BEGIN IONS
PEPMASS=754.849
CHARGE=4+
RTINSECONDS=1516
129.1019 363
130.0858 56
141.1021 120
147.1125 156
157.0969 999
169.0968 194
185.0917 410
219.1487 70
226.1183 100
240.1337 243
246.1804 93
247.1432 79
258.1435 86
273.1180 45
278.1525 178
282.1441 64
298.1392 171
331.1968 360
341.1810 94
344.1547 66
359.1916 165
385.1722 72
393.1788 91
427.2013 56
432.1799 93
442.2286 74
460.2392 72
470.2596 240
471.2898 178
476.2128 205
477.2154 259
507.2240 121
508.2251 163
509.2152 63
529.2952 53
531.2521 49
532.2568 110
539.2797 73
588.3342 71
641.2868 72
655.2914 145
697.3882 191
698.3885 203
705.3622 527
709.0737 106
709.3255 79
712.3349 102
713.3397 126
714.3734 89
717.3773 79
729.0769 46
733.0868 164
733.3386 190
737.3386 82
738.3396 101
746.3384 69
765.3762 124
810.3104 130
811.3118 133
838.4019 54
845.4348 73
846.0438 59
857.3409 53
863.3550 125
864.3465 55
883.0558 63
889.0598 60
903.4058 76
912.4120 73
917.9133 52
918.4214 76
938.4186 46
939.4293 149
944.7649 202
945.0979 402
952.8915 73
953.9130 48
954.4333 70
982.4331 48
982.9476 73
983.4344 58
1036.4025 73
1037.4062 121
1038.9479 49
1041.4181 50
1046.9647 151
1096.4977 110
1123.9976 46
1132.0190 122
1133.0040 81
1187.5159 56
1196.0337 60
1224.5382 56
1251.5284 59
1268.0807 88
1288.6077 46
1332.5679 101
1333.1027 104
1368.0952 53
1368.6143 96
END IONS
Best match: SPPAESGQAVEEC(cam)KEEGEEKQEKEPSK
Confidence in the match: confident, 99%
Elemental formula: C123H198N34O52S; Calculated mass: 3015.3615 Da; Explained intensity: 39%; Backbone bonds with an ion: 13 of 26; Protein: A-kinase anchor protein 12 (AKAP12, Q02952); Position in protein: 253-279; Observed mass: 3015.367 Da; Residues whose order the peaks leave open: A4-E5, S6-Q8, E11-K20, P25-S26
Labelled peaks:
y1-18	129.1019
y1-17	130.0858
y1	147.1125
a2	157.0969
b2	185.0917
int(SGQ)	273.1180
b3	282.1441
int(PAE)	298.1392
y3	331.1968
int(SGQA)	344.1547
y6^2+	359.1916
int(PAES)	385.1722
y4-18	442.2286
y4	460.2392
y5	588.3342
y6	717.3773
y26^4+	733.0868
y26^4+ iso1	733.3386
y7	845.4348
y24^3+	912.4120
y25^3+	944.7649
y25^3+ iso1	945.0979
y17^2+	1046.9647
y18^2+	1096.4977
y19^2+	1132.0190
y22^2+	1268.0807

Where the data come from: Derived from Homo sapiens. Recorded for this sample: clinical group: histologically normal; time: adult; material: retina; extract: basic reversed-phase peptide fractionation; method: basic reversed-phase fractionation, LTQ Orbitrap Elite; fraction: 08. Spectra were acquired by HCD fragmentation.